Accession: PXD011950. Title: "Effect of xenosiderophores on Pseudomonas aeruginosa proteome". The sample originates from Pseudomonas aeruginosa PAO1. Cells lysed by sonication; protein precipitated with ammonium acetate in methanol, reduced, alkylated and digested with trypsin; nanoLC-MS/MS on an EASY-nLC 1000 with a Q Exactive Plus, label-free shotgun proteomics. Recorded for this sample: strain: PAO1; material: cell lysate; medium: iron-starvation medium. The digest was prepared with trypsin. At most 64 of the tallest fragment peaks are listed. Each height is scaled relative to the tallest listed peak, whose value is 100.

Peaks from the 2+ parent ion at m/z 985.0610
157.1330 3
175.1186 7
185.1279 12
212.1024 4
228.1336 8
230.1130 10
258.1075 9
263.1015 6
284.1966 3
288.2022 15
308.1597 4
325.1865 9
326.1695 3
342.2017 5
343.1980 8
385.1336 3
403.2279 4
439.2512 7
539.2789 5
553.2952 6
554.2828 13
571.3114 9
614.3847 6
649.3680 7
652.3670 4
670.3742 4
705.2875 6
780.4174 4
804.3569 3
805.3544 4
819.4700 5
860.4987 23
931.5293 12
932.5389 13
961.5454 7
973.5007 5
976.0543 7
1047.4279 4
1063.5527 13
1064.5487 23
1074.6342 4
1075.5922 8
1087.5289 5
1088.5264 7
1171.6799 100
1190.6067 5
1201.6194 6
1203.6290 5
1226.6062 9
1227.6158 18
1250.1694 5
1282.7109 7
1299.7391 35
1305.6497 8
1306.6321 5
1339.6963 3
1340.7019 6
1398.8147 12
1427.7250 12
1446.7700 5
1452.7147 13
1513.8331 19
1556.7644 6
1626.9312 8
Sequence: QTLLDVQPLTPNLFTLR
Reliability: 99%
Precursor error: +1.5 ppm; Bonds covered: 11 of 16; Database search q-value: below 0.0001; Taxon: Pseudomonas aeruginosa
Labelled peaks:
157.1330 3 unassigned
175.1186 7 y1
185.1279 12 unassigned
212.1024 4 b2-H2O
228.1336 8 int. VQ
230.1130 10 b2
258.1075 9 unassigned
263.1015 6 unassigned
284.1966 3 unassigned
288.2022 15 y2
308.1597 4 unassigned
325.1865 9 b3-H2O
326.1695 3 b3-NH3
342.2017 5 int. LLD
343.1980 8 b3
385.1336 3 unassigned
403.2279 4 unassigned
439.2512 7 b4-NH3
539.2789 5 unassigned
553.2952 6 b5-H2O
554.2828 13 b5-NH3
571.3114 9 b5
614.3847 6 unassigned
649.3680 7 unassigned
652.3670 4 b6-H2O
670.3742 4 b6
705.2875 6 unassigned
780.4174 4 b7-H2O
804.3569 3 unassigned
805.3544 4 unassigned
819.4700 5 unassigned
860.4987 23 y7
931.5293 12 unassigned
932.5389 13 unassigned
961.5454 7 y8
973.5007 5 unassigned
976.0543 7 parent-H2O++
1047.4279 4 unassigned
1063.5527 13 unassigned
1064.5487 23 unassigned
1074.6342 4 y9
1075.5922 8 unassigned
1087.5289 5 unassigned
1088.5264 7 unassigned
1171.6799 100 y10
1190.6067 5 unassigned
1201.6194 6 unassigned
1203.6290 5 unassigned
1226.6062 9 unassigned
1227.6158 18 unassigned
1250.1694 5 unassigned
1282.7109 7 y11-NH3
1299.7391 35 y11
1305.6497 8 unassigned
1306.6321 5 unassigned
1339.6963 3 unassigned
1340.7019 6 unassigned
1398.8147 12 y12
1427.7250 12 unassigned
1446.7700 5 unassigned
1452.7147 13 unassigned
1513.8331 19 y13
1556.7644 6 unassigned
1626.9312 8 y14